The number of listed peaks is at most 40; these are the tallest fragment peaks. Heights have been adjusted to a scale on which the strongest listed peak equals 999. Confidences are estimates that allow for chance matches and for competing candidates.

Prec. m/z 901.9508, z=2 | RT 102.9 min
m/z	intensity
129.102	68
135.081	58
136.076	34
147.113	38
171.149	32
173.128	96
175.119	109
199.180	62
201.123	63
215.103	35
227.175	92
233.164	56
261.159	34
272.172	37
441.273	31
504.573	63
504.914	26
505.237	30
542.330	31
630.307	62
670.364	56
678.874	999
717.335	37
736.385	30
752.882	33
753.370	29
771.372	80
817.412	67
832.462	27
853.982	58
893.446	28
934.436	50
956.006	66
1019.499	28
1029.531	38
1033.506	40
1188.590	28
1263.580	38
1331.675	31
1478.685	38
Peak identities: -
Potential peptides: unknown

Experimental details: The study's record names Homo sapiens and Mus musculus. Digestion enzyme: trypsin. The mass spectrometer used for acquisition was Q Exactive.